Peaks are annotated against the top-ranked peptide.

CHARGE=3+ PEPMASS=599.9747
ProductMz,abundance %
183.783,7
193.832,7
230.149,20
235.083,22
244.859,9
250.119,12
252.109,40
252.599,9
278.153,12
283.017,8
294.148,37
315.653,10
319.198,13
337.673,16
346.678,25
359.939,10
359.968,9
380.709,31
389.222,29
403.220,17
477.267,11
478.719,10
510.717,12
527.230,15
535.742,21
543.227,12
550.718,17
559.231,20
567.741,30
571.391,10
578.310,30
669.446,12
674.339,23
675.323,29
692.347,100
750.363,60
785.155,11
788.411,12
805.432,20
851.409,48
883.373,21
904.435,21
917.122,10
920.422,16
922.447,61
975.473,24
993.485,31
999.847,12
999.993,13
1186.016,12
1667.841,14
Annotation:
y3 +TAK	319.198
y5 +SA	477.267
y8 +GDT	750.363
y9 +T	851.409
y10 +A	922.447
y11 +A	993.485
b5	578.310
b6 +N	692.347
b6(2+)	346.678
b7 +I	805.432
b7(2+)	403.220
y10-H2O	904.435
y11-H2O	975.473
b6-H2O	674.339
b6-NH3	675.323
b6-H2O(2+)	337.673
b7-NH3	788.411
Sequence: QIHAQNIAATGDTSATAK [90%]
Chemical formula: C74H124N24O28; Precursor mass error: +0.3 ppm; Bond coverage: 8 of 17; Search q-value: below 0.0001; From protein: Phosphomethylpyrimidine synthase (thiC, Q8KCH9); Residues the ladder does not order: Q1-Q5, G11-T13, S14-A15, T16-K18

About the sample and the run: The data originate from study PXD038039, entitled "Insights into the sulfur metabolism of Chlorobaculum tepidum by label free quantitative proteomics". Derived from Chlorobaculum tepidum TLS. Recorded for this sample: material: whole cell lysate; time: 20 hours post incubation. Digestion of the proteins employed trypsin. The data were collected using HCD fragmentation.